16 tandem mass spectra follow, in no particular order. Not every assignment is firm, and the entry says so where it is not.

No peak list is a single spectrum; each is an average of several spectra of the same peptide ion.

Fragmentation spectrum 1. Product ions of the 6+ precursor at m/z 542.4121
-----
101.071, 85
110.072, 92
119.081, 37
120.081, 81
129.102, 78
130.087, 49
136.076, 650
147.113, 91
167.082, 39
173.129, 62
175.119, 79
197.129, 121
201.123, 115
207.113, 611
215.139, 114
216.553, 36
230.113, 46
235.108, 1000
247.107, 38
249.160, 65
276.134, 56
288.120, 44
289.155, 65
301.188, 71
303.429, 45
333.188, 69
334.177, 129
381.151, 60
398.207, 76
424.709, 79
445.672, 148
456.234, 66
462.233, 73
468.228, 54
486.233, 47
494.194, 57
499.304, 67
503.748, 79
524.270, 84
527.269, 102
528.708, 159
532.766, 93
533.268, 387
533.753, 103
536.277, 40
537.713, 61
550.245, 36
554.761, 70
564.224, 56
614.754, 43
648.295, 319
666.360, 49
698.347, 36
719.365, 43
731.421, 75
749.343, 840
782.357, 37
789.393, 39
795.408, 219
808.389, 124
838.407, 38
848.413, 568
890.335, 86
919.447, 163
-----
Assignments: y1 +R at 175.12 | y4 +SHG at 456.23 | y5 +A at 527.27 | y9++ at 486.23 | y10++ +H at 554.76 | a2 at 215.14 | H immonium at 110.07 | Y immonium at 136.08
Candidates, best first:
1. EILNTDSM[+15.9949]HYHGSNAGNGGAVHSDEIASHGR, probability 60%

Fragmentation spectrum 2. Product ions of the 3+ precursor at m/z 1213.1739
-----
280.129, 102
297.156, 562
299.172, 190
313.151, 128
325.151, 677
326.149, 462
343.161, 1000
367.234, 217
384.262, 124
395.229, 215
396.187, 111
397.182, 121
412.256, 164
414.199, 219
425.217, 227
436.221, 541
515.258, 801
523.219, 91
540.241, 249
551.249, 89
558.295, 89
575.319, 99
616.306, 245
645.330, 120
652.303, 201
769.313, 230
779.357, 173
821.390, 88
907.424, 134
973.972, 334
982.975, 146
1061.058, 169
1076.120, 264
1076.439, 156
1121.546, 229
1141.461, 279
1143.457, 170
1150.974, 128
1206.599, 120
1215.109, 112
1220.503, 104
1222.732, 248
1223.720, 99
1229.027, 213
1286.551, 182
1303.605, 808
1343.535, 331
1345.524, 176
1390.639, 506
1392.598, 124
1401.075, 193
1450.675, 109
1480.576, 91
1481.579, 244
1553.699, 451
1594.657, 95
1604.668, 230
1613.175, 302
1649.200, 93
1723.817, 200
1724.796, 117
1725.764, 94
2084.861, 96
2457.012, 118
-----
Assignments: y4 at 436.22 | y5 +D at 551.25 | y11 at 1141.46 | y14 +HSD at 1480.58 | b3 +ENV at 343.16 | b4 +A at 414.20 | b3-H2O at 325.15 | b4-H2O at 396.19 | b16-NH3 at 1594.66
Candidates, best first:
1. ENVAPN[+0.9840]NVDNN[+0.9840]GVNTGSGGTMLHSDGSSMNNDGMTK, probability 15%
2. ENVAPNN[+0.9840]VDNN[+0.9840]GVNTGSGGTMLHSDGSSMNNDGMTK, probability 15%
3. ENVAPNNVDNN[+0.9840]GVN[+0.9840]TGSGGTMLHSDGSSMNNDGMTK, probability 5%
4. ENVAPNNVDN[+0.9840]N[+0.9840]GVNTGSGGTMLHSDGSSMNNDGMTK, probability 5%

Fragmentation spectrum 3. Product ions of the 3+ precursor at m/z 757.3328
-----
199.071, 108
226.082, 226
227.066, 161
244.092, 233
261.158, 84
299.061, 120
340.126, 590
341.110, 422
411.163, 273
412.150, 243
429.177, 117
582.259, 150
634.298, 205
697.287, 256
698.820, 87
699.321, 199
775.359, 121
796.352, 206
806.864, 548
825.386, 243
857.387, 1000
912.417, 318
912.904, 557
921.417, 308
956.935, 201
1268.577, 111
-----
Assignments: y2 +NK at 261.16 | y5 +SSM[+15.9949] at 582.26 | y6 +D at 697.29 | y7 +V at 796.35 | y12++ at 634.30 | y13++ +E at 698.82 | y15++ +TN[+0.9840] at 806.86 | y16++ +T at 857.39 | y17++ +Q at 921.42 | y18++ +A at 956.94 | b2 +EN at 244.09 | b4 +NA at 429.18 | y16-CH4SO++ at 825.39 | y17-H2O++ at 912.42 | y17-NH3++ at 912.90 | b2-H2O at 226.08 | b2-NH3 at 227.07 | b3-H2O at 340.13 | b3-NH3 at 341.11 | b4-H2O at 411.16 | b4-NH3 at 412.15
Candidates, best first:
1. ENNAQTTN[+0.9840]ESAGQKVDSSM[+15.9949]NK, probability 99%
Calculated monoisotopic mass: 2268.9764 Da
Cleavages seen: 11 of 20

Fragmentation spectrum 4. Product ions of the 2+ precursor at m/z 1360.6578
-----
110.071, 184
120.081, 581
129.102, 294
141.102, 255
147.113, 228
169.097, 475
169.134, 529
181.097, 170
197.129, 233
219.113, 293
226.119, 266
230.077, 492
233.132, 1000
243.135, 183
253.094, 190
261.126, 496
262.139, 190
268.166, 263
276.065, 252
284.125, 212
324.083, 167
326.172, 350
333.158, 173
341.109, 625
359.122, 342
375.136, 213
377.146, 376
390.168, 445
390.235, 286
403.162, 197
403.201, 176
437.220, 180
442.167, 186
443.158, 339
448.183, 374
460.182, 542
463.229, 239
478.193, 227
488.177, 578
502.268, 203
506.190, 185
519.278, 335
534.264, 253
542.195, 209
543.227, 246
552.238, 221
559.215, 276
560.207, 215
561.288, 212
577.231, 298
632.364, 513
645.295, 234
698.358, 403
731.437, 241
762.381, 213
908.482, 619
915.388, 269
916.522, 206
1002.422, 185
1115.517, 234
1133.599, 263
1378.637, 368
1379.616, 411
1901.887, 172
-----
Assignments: y1 +K at 147.11 | y4 +TAA at 390.24 | y5 +E at 519.28 | y6 +L at 632.36 | y7 +V at 731.44 | y9 +NA at 916.52 | b3 +EN[+0.9840]N at 359.12 | b4 +F at 506.19 | b5 +A at 577.23 | y1-H2O at 129.10 | b3-H2O at 341.11 | b4-H2O at 488.18 | b5-H2O at 559.22 | b5-NH3 at 560.21 | a4 at 478.19 | PAV internal at 268.17 | NFA internal at 333.16 | VN[+0.9840]C[+57.0215] internal at 375.14 | N[+0.9840]NF internal at 377.15 | N[+0.9840]NFA internal at 448.18 | PAVN[+0.9840]C[+57.0215] internal at 543.23 | F immonium at 120.08
Candidates, best first:
1. EN[+0.9840]NFALPAVN[+0.9840]C[+57.0215]VGTDSINAVLETAAK, probability 50%
2. ENN[+0.9840]FALPAVN[+0.9840]C[+57.0215]VGTDSINAVLETAAK, probability 40%

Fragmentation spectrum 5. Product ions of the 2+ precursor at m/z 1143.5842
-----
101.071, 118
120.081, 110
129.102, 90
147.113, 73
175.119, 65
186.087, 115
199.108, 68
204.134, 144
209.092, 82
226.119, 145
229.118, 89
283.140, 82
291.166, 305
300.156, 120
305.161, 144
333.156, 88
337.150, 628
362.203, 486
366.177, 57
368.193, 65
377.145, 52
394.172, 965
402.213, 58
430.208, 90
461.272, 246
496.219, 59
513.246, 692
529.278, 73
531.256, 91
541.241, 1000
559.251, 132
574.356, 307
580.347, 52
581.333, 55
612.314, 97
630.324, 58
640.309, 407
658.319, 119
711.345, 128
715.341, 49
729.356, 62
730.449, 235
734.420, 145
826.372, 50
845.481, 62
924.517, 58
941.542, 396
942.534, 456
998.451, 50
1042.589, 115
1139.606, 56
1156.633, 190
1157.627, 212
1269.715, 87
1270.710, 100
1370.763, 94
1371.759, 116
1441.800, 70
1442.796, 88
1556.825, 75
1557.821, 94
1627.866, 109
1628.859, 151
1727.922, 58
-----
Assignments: y1 +K at 147.11 | y2 +G at 204.13 | y3 +S at 291.17 | y4 +A at 362.20 | y5 +V at 461.27 | y6 +L at 574.36 | y8 +GV at 730.45 | y10 +PN at 941.54 | y11 +T at 1042.59 | y12 +N[+0.9840] at 1157.63 | y13 +I at 1270.71 | y14 +T at 1371.76 | y15 +A at 1442.80 | y16 +D at 1557.82 | y17 +A at 1628.86 | y18 +V at 1727.92 | b5 at 559.25 | b6 +V at 658.32 | b7 +A at 729.36 | y1-H2O at 129.10 | y10-NH3 at 924.52 | y12-H2O at 1139.61 | b2-H2O at 209.09 | b3-H2O at 337.15 | b4-H2O at 394.17 | b5-H2O at 541.24 | b6-H2O at 640.31 | b7-H2O at 711.35 | b8-H2O at 826.37 | b10-H2O at 998.45 | a2 at 199.11 | a5 at 531.26 | a6 at 630.32 | QG internal at 186.09 | PQ internal at 226.12 | IN[+0.9840] internal at 229.12 | PQG internal at 283.14 | QGF internal at 333.16 | PNGV internal at 368.19 | PQGF internal at 430.21 | PQGFV internal at 529.28 | PNGVLV internal at 580.35 | Q immonium at 101.07 | F immonium at 120.08 | y10 isotope at 942.53
Candidates, best first:
1. EPQGFVADATIN[+0.9840]TPNGVLVASGK, probability 65%
2. EPQGFVADATINTPN[+0.9840]GVLVASGK, probability 35%

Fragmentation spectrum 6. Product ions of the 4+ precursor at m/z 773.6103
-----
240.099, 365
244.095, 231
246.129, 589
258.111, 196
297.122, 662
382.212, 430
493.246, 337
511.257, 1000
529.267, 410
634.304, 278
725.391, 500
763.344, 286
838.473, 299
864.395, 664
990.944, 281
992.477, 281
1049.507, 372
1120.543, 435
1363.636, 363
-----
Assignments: y5 at 634.30 | y6 +E at 763.34 | y7 +T at 864.40 | y8 +K at 992.48 | y9 +G at 1049.51 | y10 +A at 1120.54 | y18++ at 990.94 | b2 +EQ at 258.11 | b5 +GLT at 529.27 | b7 +PV at 725.39 | b8 +L at 838.47 | b2-H2O at 240.10 | b3-H2O at 297.12 | b5-H2O at 511.26
Candidates, best first:
1. EQGLTPVLC[+57.0215]IGETEAEN[+0.9840]EAGKTEEVC[+57.0215]AR, probability 90%
Calculated monoisotopic mass: 3090.4122 Da
Cleavages seen: 11 of 27

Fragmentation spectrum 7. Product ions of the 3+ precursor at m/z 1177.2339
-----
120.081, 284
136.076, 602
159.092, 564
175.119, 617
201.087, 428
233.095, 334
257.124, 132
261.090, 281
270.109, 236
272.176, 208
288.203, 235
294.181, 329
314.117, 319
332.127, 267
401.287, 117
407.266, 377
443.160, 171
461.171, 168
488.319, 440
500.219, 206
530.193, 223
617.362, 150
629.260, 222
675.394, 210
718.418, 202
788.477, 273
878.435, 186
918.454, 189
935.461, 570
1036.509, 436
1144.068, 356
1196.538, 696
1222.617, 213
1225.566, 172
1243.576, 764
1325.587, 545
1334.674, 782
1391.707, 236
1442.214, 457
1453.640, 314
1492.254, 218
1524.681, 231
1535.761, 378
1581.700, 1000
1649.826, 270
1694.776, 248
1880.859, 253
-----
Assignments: y1 +R at 175.12 | y2 +L at 288.20 | y3 +L at 401.29 | y4 +S at 488.32 | y5 +E at 617.36 | y7 +C[+57.0215]T at 878.44 | y8 +G at 935.46 | y9 +T at 1036.51 | y10 +C[+57.0215] at 1196.54 | y11 +E at 1325.59 | y12 +Q at 1453.64 | y13 +A at 1524.68 | y14 +G at 1581.70 | y15 +I at 1694.78 | y16 +W at 1880.86 | y20++ at 1144.07 | y23++ +PQR at 1334.67 | y24++ +N at 1391.71 | y25++ +T at 1442.21 | b2 +EM at 261.09 | b3 +A at 332.13 | b4 +E at 461.17 | b11 at 1243.58 | b15 at 1649.83 | b16++ +W at 918.45 | b3-H2O at 314.12 | b4-H2O at 443.16 | b5-H2O at 530.19 | b6-H2O at 629.26 | b11-H2O at 1225.57 | a2 at 233.10 | AE internal at 201.09 | GAQ internal at 257.12 | PPV internal at 294.18 | PPVI internal at 407.27 | PQRPPV internal at 675.39 | W immonium at 159.09
Candidates, best first:
1. EMAESVTNPQRPPVIWIGAQEC[+57.0215]TGC[+57.0215]TESLLR, probability 99%
Calculated monoisotopic mass: 3528.6800 Da
Cleavages seen: 22 of 30

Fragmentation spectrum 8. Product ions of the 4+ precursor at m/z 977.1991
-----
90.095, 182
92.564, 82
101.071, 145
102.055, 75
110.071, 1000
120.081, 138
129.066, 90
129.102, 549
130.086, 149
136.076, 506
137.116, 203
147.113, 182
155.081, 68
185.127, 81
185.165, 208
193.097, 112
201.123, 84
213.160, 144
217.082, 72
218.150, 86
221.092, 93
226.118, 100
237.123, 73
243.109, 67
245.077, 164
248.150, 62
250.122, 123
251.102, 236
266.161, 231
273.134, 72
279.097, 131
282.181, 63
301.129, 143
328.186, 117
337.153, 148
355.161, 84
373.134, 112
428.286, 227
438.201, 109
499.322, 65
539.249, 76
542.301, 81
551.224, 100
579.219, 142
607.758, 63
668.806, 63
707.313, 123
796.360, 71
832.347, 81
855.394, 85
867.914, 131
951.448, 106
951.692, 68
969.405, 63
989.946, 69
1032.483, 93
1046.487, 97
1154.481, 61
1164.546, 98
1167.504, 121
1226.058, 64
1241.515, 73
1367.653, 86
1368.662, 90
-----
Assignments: y1 +K at 147.11 | y14++ at 867.91 | b2 +DY at 279.10 | b4 +YH at 579.22 | b5 +K at 707.31 | b10++ at 607.76 | y1-H2O at 129.10 | y1-NH3 at 130.09 | a2 at 251.10 | a4 at 551.22 | E immonium at 102.06 | H immonium at 110.07 | F immonium at 120.08 | Y immonium at 136.08
Candidates, best first:
1. DYYHKGYATDIEMIGIEDGIVEFHRNNETTSC[+57.0215]K, probability 60%

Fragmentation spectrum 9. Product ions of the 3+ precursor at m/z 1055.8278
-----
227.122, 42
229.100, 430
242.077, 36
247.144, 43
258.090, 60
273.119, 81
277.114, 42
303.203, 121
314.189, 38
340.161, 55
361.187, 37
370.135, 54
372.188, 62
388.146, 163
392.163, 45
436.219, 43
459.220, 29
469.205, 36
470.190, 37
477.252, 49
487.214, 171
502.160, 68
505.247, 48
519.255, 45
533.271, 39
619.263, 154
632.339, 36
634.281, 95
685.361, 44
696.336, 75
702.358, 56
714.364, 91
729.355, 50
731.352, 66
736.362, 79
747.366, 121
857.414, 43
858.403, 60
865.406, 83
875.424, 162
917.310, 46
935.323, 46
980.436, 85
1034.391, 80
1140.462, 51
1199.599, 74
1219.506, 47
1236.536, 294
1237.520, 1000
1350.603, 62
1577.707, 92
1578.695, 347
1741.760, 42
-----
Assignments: y3 +VGK at 303.20 | y7 at 736.36 | y8 +E at 865.41 | y9 +N[+0.9840] at 980.44 | y10 +C[+57.0215] at 1140.46 | y11 +P at 1237.52 | y11++ at 619.26 | y12 +I at 1350.60 | y14 +PM at 1578.70 | y15 +Y at 1741.76 | b4 at 388.15 | b5 +V at 487.21 | b6 +F at 634.28 | b7 +L at 747.37 | b8 +Q at 875.42 | b11 +PLN at 1199.60 | y11-H2O at 1219.51 | b3-H2O at 242.08 | b4-H2O at 370.14 | b5-H2O at 469.21 | b5-NH3 at 470.19 | b7-H2O at 729.36 | b8-H2O at 857.41 | b8-NH3 at 858.40 | a5 at 459.22 | PM internal at 229.10 | VF internal at 247.14 | PC[+57.0215] internal at 258.09 | SGQ internal at 273.12 | NPQ internal at 340.16 | SGQV internal at 372.19 | YPM internal at 392.16 | PC[+57.0215]N[+0.9840]E internal at 502.16 | YPMI internal at 505.25
Candidates, best first:
1. DSGQVFLQPLNPQYPMIPC[+57.0215]N[+0.9840]ESC[+57.0215]SVVGK, probability 99%
Calculated monoisotopic mass: 3164.4617 Da
Cleavages seen: 15 of 27

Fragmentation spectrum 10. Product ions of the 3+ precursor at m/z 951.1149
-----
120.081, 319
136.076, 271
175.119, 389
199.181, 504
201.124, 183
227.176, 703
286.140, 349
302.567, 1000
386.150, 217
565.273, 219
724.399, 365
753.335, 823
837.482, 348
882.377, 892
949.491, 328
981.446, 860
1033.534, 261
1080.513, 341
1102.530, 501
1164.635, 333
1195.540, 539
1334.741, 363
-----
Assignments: y1 +R at 175.12 | y4 +QFD at 565.27 | y6 +GM at 753.34 | y7 +E at 882.38 | y8 +V at 981.45 | y9 +V at 1080.51 | y10 +D at 1195.54 | b3 +EGV at 286.14 | TV internal at 201.12 | F immonium at 120.08
Candidates, best first:
1. EGVITVEDGTGLQDELDVVEGMQFDR, probability 70%
2. EGVITVEEGSGLENELDVVEGMQFDR, probability 20%

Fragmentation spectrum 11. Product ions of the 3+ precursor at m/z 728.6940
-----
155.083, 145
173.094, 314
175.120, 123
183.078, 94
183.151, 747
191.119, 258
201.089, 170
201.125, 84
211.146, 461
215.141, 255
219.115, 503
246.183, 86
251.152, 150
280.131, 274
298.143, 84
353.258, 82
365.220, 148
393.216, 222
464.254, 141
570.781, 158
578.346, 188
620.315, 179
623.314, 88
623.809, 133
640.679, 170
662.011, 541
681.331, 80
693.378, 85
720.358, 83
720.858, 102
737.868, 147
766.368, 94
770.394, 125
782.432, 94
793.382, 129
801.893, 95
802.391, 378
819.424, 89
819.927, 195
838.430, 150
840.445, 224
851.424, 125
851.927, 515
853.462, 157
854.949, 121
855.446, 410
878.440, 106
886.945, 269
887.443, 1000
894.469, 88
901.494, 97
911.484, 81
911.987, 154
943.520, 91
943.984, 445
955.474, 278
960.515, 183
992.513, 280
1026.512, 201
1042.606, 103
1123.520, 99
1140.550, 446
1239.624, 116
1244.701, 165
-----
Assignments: y2 +VK at 246.18 | y5 +N[+0.9840]MQ at 620.32 | y10++ at 623.81 | y11++ +D at 681.33 | y12++ +L at 737.87 | y13++ +E at 802.39 | y14++ +V at 851.93 | y15++ +A at 887.44 | y16++ +L at 943.98 | y17++ +P at 992.51 | y17+++ at 662.01 | b2 +EA at 201.09 | b3 +P at 298.14 | y13-CH4SO++ at 770.39 | y13-H2O++ at 793.38 | y14-CH4SO++ at 819.93 | y15-CH4SO++ at 855.45 | y15-H2O++ at 878.44 | y16-CH4SO++ at 911.99 | y17-CH4SO++ at 960.52 | b2-H2O at 183.08 | b3-H2O at 280.13 | b4-H2O at 393.22 | b5-H2O at 464.25 | a2 at 173.09
Candidates, best first:
1. EAPLAVELDHDKVM[+15.9949]N[+0.9840]MQVK, probability 95%
Calculated monoisotopic mass: 2183.0602 Da
Cleavages seen: 10 of 18

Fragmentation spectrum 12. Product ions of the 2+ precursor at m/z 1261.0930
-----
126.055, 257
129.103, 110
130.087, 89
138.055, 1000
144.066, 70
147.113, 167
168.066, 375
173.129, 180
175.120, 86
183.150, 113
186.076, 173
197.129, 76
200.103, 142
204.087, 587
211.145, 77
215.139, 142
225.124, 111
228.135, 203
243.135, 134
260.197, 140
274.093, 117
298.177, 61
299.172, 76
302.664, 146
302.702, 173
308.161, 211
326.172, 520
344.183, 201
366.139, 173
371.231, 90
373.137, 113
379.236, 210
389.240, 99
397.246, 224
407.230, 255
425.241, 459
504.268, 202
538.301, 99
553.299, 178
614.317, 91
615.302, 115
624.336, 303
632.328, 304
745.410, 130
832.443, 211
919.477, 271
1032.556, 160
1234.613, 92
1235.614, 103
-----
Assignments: y1 +K at 147.11 | y2 +I at 260.20 | y3 +E at 389.24 | y4 +D at 504.27 | y5 +Q at 632.33 | y6 +I at 745.41 | y7 +S at 832.44 | y8 +S at 919.48 | y9 +L at 1032.56 | y11 +SD at 1234.61 | b2 +E[-18.0106]L at 225.12 | b3 +T at 326.17 | b4 +V at 425.24 | b5 +Q at 553.30 | b6 +A at 624.34 | y1-H2O at 129.10 | y1-NH3 at 130.09 | y3-H2O at 371.23 | y5-H2O at 614.32 | y5-NH3 at 615.30 | b3-H2O at 308.16 | b4-H2O at 407.23 | a2 at 197.13 | a3 at 298.18 | a4 at 397.25 | QA internal at 200.10 | LT internal at 215.14 | VQ internal at 228.14 | EI internal at 243.14 | VQA internal at 299.17 | QDE internal at 373.14 | y11 isotope at 1235.61
Candidates, best first:
1. E[-18.0106]LTVQASTGTN[+0.9840]SDSDLSSIQDEIK, probability 99%
Calculated monoisotopic mass: 2520.1715 Da
Cleavages seen: 15 of 23

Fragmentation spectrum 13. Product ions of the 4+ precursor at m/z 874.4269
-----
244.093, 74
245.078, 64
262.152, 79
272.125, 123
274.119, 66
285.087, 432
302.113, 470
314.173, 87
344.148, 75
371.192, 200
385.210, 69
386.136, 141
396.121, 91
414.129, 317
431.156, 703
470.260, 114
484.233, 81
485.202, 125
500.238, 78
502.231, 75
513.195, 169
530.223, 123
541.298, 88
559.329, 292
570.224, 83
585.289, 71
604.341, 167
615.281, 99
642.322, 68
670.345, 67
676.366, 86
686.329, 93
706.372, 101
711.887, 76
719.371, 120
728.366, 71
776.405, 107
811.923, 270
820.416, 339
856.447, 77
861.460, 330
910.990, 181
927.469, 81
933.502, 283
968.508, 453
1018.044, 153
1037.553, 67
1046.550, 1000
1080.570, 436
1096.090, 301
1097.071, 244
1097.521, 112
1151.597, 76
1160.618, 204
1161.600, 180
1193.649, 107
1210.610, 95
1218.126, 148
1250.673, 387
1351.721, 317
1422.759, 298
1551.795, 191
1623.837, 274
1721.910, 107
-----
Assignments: y2 +SR at 262.15 | y5 +AHD at 585.29 | y8 +KDV at 927.47 | y12++ at 686.33 | y20++ at 1097.52 | y22++ +LL at 1210.61 | b2 +EN at 244.09 | b21-H2O++ at 1161.60 | b22-H2O++ at 1218.13
Candidates, best first:
1. ENVMQLFNVLLGDN[+0.9840]HGLDIDTLDKDVAHDSR, probability 35%
2. EN[+0.9840]VMQLFNVLLGDNHGLDIDTLDKDVAHDSR, probability 20%

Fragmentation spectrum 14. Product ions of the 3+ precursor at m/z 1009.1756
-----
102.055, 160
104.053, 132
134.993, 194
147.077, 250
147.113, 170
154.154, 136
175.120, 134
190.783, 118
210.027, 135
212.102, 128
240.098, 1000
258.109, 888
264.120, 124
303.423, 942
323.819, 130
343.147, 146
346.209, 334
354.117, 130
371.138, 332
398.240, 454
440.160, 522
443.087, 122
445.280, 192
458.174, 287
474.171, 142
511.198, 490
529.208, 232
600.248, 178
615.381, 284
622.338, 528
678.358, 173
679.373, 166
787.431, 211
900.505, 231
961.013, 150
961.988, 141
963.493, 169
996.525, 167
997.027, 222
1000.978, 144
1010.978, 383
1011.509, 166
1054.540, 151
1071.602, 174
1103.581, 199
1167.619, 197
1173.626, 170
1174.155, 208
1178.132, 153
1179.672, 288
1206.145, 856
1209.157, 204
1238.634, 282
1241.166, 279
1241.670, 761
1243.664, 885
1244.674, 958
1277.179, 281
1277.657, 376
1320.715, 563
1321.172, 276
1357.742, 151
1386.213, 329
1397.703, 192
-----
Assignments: y1 +K at 147.11 | y3 +AQ at 346.21 | y4 +V at 445.28 | y6 +AV at 615.38 | y8 +GD at 787.43 | y9 +L at 900.51 | y12 +PVM[+15.9949] at 1243.66 | y12++ at 622.34 | y19++ at 961.01 | y20++ +A at 996.53 | y22++ +TL at 1103.58 | y25++ +AGF at 1241.17 | b2 +E[-18.0106]Q at 240.10 | b4 +M[+15.9949]S at 474.17 | y12-CH4SO at 1179.67 | y22-CH4SO++ at 1071.60 | y25-CH4SO++ at 1209.16 | a2 at 212.10 | VVAQ internal at 398.24 | M immonium at 104.05 | y20++ isotope at 997.03 | y25++ isotope at 1241.67 | y12 isotope at 1244.67
Candidates, best first:
1. E[-18.0106]QM[+15.9949]SAAGFTLAGADHAIIPVM[+15.9949]LGDAVVAQK, probability 80%
2. E[-18.0106]QMSAAGFTLAGADH[+15.9949]AIIPVM[+15.9949]LGDAVVAQK, probability 5%

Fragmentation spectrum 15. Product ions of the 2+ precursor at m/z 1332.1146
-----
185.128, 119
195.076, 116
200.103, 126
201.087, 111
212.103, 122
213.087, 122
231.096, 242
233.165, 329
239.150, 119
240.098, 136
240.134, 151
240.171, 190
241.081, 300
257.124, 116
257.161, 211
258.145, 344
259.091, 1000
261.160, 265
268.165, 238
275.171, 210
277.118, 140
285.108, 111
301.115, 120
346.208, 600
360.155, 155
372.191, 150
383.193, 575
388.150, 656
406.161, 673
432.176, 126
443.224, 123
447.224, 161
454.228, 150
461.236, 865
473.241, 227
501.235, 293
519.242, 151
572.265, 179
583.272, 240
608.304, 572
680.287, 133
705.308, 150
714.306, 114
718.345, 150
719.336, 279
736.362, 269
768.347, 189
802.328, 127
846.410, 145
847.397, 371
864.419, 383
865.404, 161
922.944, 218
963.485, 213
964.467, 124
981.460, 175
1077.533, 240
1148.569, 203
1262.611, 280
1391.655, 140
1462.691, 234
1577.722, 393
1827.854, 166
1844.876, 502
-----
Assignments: y2 +QK at 275.17 | y3 +A at 346.21 | y4 +N[+0.9840] at 461.24 | y5 +F at 608.30 | y6 +Q at 736.36 | y7 +Q at 864.42 | y8 +V at 963.49 | y9 +N at 1077.53 | y10 +A at 1148.57 | y11 +N at 1262.61 | y12 +E at 1391.66 | y13 +A at 1462.69 | y14 +D at 1577.72 | y17 +PGI at 1844.88 | y17++ at 922.94 | b2 +EE at 259.09 | b3 +F at 406.16 | b4 +L at 519.24 | b6 +AD at 705.31 | y2-H2O at 257.16 | y2-NH3 at 258.15 | y4-H2O at 443.22 | y6-NH3 at 719.34 | y7-NH3 at 847.40 | y16-H2O++ at 865.40 | y17-NH3 at 1827.85 | b2-H2O at 241.08 | b3-H2O at 388.15 | b4-H2O at 501.24 | b7-NH3 at 802.33 | a2 at 231.10 | LA internal at 185.13 | AQ internal at 200.10 | AE internal at 201.09 | NP internal at 212.10 | FL-CO internal at 233.17 | QQ internal at 257.12 | FL internal at 261.16 | PGI internal at 268.17 | EF internal at 277.12 | ADN internal at 301.12 | PGID internal at 383.19 | FLAD internal at 447.22 | PGIDA internal at 454.23 | PGIDAE internal at 583.27
Candidates, best first:
1. EEFLADNPGIDAENANVQQFN[+0.9840]AQK, probability 99%
Calculated monoisotopic mass: 2662.2147 Da
Cleavages seen: 18 of 23

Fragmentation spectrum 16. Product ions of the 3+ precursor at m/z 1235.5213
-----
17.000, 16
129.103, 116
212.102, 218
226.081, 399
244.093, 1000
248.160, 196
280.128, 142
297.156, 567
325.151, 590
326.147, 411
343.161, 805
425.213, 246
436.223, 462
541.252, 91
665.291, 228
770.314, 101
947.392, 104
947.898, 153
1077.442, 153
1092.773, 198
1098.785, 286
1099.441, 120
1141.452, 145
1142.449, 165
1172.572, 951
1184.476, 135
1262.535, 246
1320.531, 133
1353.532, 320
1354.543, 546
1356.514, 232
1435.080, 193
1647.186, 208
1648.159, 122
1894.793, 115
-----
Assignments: y2 +TK at 248.16 | y4 +GM at 436.22 | y6 +ND at 665.29 | y11 at 1142.45 | y18++ at 947.39 | y23++ at 1184.48 | y25++ +GV at 1262.54 | b2 +EN at 244.09 | b3 +V at 343.16 | y1-H2O at 129.10 | b2-H2O at 226.08 | b3-H2O at 325.15 | PN internal at 212.10 | PNN internal at 326.15 | PNNV internal at 425.21 | y18++ isotope at 947.90
Candidates, best first:
1. ENVAPNNVDNNGVNTGSDGTMLHPDGSSMN[+0.9840]NDGMTK, probability 80%

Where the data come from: The sample under study is from Escherichia coli. The fragmentation method was HCD.